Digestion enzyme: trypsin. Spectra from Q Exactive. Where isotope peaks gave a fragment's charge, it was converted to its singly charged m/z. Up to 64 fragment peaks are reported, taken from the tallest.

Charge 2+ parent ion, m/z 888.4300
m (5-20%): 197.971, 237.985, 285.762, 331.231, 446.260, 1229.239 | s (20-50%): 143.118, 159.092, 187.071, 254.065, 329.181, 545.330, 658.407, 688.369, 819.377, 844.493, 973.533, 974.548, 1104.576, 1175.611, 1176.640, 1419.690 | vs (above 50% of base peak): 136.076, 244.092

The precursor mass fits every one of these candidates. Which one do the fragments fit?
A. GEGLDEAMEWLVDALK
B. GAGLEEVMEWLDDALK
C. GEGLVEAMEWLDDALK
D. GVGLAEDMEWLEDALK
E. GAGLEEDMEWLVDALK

GEGLDEAMEWLVDALK, labeled A. Ion matches (b and y): 11 for A, 2 for B, 5 for C, 2 for D and 7 for E.

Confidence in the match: confident
Ion assignments: 159.092 Imm-W; 187.071 b2; 244.092 b3; 331.231 y3; 446.260 y4; 545.330 y5; 658.407 y6; 844.493 y7; 973.533 y8; 1104.576 y9; 1175.611 y10; 1419.690 y12